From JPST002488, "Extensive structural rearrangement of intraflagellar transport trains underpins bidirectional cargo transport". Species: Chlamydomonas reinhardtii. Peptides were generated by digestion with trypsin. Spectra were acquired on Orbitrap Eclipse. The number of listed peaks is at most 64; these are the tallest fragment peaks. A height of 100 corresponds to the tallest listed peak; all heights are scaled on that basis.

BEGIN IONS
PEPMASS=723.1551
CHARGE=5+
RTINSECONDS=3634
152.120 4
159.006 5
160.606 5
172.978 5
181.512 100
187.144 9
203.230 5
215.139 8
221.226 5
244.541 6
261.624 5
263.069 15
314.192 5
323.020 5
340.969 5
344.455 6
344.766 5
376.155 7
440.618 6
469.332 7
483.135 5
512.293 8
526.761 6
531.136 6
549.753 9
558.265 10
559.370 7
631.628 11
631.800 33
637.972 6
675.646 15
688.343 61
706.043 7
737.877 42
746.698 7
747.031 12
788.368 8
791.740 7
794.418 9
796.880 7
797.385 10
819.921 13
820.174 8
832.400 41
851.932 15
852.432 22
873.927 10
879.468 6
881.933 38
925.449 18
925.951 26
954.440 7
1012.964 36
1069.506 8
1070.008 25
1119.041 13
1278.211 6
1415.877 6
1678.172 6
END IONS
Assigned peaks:
y4: 512.293
y6: 788.368
y9++: 558.265
y10++: 631.800
y11++: 688.343
y12++: 737.877
y13++: 794.418
y14++: 851.932
y15++: 925.449
b2: 215.139
b13++: 796.880
b14++: 832.400
b15++: 881.933
b17++: 1012.964
b17+++: 675.646
b18++: 1069.506
b19++: 1119.041
y9-NH3++: 549.753
a2: 187.144
internal M(+15.99)D: 263.069
internal M(+15.99)DL: 376.155
b13++ iso1: 797.385
y14++ iso1: 852.432
y15++ iso1: 925.951
Peptide matches:
  TLEDKLREYNESNAVM(+15.99)DLVLFQQAM(+15.99)EHVTR (prob. 90%)
Mods: oxidation on M16 and oxidation on M25; Elemental formula: C154H247N43O53S2; Error: -0.1 ppm; Intensity explained: 58%; Backbone bonds with an ion: 12 of 29; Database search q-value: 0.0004; Neutral mass: 3610.739 Da; Order taken from the database: T1-L2, E3-N13, Q22-A24, M25-E26, H27-R30